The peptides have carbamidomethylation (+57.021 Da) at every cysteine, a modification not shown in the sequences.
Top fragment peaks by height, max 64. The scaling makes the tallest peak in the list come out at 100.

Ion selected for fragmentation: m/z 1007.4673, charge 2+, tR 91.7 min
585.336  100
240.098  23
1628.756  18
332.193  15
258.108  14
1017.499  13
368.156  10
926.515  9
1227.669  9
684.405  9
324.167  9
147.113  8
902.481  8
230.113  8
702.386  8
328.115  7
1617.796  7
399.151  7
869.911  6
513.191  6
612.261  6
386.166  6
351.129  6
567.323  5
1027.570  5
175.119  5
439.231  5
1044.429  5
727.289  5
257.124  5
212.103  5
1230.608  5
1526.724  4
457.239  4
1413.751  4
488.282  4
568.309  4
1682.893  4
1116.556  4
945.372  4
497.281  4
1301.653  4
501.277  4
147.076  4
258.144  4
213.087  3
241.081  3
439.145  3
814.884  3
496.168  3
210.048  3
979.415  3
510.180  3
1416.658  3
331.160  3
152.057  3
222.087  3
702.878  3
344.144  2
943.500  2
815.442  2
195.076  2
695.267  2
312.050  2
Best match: EQQPDDANVDSMVPGVGQK [very strong]
Monoisotopic mass: 2012.9109 Da
Precursor mass error: +4.5 ppm
Bond coverage: 12 of 18
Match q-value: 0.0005
Source protein: MTTase N-terminal domain-containing protein (CELE_Y92H12BL.4, Q9BKW0)
Species: Caenorhabditis elegans
Measured neutral mass: 2012.920 Da
Peak assignments: y1 (147.113), int(PD) (213.087), a2 (230.113), b2-H2O (240.098), b2-NH3 (241.081), int(QQ) (257.124), b2 (258.108), y2-NH3 (258.144), int(PDD) (328.115), y3 (332.193), b3-H2O (368.156), b3 (386.166), int(PDDA) (399.151), int(PGVGQ) (439.231), y5 (488.282), int(PDDAN) (513.191), y6-NH3 (568.309), y6 (585.336), int(PDDANV) (612.261), y7 (684.405), b6-H2O (695.267), y16++ (814.884), y8 (815.442), y17-H2O++ (869.911), y9 (902.481), b9-H2O (979.415), y10 (1017.499), y12 (1230.608), y13 (1301.653), y16 (1628.756)

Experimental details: Organisms in this study: Caenorhabditis elegans and Homo sapiens. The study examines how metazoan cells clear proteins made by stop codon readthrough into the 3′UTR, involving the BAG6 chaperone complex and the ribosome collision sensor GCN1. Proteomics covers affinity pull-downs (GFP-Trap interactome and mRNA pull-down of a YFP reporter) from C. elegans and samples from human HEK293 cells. Digested with trypsin. MS2 spectra: HCD, acquired on Q Exactive HF.